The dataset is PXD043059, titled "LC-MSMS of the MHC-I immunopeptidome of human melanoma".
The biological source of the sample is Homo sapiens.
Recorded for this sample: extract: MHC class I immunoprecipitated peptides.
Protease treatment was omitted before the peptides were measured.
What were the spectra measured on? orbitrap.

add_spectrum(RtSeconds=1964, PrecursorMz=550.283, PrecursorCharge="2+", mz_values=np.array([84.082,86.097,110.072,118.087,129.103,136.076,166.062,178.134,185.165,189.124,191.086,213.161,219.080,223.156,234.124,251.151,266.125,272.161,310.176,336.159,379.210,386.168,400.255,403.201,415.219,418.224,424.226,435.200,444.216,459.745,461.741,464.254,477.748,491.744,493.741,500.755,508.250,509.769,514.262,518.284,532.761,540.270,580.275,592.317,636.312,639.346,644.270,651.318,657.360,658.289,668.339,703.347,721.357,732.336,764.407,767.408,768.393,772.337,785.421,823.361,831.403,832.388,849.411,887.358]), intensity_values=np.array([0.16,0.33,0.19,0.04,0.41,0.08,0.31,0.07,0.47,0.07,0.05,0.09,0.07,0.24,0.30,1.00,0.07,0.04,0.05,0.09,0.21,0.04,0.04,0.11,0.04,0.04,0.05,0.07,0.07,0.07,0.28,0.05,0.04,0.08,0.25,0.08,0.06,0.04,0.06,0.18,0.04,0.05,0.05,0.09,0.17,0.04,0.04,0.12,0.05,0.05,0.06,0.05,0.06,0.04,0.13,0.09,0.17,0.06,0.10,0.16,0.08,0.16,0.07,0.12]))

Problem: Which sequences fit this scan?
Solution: {"LHQEGAKM(+15.99)AV": 0.99}

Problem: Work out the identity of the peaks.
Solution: immonium K-NH3 at 84.082; immonium L/I at 86.097; immonium H at 110.072; y1 at 118.087; y2 at 189.124; int M(+15.99)A-CO at 191.086; int M(+15.99)A at 219.080; a2 at 223.156; b2 at 251.151; int HQ at 266.125; y3-CH4SO at 272.161; y3 at 336.159; b3 at 379.210; int QEGA at 386.168; y4-CH4SO at 400.255; y9-CH4SO(2+) at 461.741; y4 at 464.254; b9(2+) at 491.744; y9(2+) at 493.741; b4 at 508.250; p-CH4SO(2+) at 518.284; y6 at 592.317; b6 at 636.312; y7-CH4SO at 657.360; y7-H2O at 703.347; y7 at 721.357; b7 at 764.407; y8-CH4SO at 785.421; y8-H2O at 831.403; y8-NH3 at 832.388; y8 at 849.411